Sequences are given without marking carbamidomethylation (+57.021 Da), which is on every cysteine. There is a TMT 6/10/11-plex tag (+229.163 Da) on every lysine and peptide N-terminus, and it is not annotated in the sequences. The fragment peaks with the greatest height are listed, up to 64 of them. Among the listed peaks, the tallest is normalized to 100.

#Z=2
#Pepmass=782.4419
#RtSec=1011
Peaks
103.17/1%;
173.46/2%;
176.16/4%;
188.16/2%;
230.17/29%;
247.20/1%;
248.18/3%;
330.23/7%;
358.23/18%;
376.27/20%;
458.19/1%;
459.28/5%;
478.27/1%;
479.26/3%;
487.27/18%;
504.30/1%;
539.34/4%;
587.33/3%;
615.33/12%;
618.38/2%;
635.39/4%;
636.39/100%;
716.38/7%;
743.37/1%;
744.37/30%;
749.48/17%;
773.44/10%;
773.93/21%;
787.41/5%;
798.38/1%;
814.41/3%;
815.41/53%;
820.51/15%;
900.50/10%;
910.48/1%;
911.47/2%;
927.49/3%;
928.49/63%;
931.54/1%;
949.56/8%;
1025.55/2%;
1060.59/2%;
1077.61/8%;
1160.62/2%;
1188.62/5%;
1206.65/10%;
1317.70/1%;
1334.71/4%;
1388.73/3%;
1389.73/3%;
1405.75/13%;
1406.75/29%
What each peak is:
ion	m/z
y1	376.27
y2	539.34
y3	636.39
y4	749.48
y5	820.51
y6	949.56
y7	1077.61
y8	1206.65
b1	358.23
b2	487.27
b3	615.33
b4	744.37
b5	815.41
b6	928.49
b7	1025.55
b8	1188.62
y3-H2O	618.38
y6-H2O	931.54
y7-NH3	1060.59
b5-NH3	798.38
b6-H2O	910.48
b6-NH3	911.47
a1	330.23
a2	459.28
a3	587.33
a4	716.38
a5	787.41
a6	900.50
a8	1160.62
precursor-H2O++	773.44
precursor-NH3++	773.93
int. EQEA	458.19
intact tag	230.17
Peptide: QEQEALPYK
Chance of being right: 0.99
Modified residues: only the fixed ones
Elemental formula: C65[13C]8H116N14[15N]2O21
Source protein: Nuclear movement protein nudC (CTHT_0060780, G0SF47)
Residues: 43-51
Protein's organism: Chaetomium thermophilum
Order not fixed by the main ion series: none

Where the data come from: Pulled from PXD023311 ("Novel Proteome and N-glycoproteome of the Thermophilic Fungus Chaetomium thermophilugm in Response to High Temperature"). Sample origin: Thermochaetoides thermophila. Experimental condition: strain: CGMCC 3.17990; material: mycelium; medium: CCM medium; time: 3 days growth; temperature: 30, 50 and 55 °C mixed in one TMT set; fraction: 9. Digestion was done with trypsin. The peptide ions were fragmented by HCD; the mass spectrometer was Q Exactive Plus.